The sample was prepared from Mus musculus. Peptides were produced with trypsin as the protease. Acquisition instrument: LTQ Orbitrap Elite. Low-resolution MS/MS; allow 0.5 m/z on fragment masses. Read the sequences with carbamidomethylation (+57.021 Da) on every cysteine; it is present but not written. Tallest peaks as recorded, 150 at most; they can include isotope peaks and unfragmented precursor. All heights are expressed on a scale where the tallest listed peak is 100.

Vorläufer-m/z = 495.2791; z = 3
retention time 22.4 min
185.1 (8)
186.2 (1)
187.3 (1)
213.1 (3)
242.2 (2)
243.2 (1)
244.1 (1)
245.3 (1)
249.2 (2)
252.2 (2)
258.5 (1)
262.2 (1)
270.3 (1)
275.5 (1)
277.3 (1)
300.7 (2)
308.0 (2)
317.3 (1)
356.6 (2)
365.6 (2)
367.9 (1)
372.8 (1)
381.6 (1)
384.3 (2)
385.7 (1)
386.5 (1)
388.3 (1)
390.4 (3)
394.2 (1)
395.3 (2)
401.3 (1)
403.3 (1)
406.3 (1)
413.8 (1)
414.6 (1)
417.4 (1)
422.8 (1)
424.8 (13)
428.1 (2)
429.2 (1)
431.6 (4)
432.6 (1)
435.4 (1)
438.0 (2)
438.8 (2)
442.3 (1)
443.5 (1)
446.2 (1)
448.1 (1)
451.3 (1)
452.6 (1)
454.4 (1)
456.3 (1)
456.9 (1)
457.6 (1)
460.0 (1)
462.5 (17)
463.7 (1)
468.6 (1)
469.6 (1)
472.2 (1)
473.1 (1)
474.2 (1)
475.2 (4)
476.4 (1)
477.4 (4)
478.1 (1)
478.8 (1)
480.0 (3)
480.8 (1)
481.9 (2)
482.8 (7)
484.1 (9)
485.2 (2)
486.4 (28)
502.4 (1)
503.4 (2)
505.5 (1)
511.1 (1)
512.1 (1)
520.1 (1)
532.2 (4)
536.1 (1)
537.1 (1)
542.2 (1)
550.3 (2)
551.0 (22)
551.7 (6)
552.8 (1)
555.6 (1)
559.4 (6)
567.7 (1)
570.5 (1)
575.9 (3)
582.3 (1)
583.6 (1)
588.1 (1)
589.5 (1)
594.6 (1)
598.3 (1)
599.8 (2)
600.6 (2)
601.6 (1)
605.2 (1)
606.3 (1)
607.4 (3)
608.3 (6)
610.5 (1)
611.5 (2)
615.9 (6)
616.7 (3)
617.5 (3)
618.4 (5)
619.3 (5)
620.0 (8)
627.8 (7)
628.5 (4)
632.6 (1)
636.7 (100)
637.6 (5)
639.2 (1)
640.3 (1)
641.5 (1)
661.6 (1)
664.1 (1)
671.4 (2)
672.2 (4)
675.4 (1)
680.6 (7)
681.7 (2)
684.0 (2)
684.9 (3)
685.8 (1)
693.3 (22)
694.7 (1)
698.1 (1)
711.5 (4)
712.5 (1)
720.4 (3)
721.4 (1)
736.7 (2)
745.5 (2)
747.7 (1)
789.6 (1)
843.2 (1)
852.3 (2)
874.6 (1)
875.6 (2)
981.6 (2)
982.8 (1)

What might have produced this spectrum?
1) VLGNPKNEELKSR, 99%

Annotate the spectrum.
a2+: 185.1
b2+: 213.1
y3+: 390.4
y11+++: 424.8
y12+++: 462.5
y4-NH3+: 486.4
y4+: 503.4
y9++: 551.0
y11++: 636.7
y12++: 693.3

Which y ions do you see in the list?
y3, y4, y9, y11 and y12.

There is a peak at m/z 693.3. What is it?
The peak at m/z 693.3 comes from y12++, that is, the last 12 residues (LGNPKNEELKSR), charge 2+.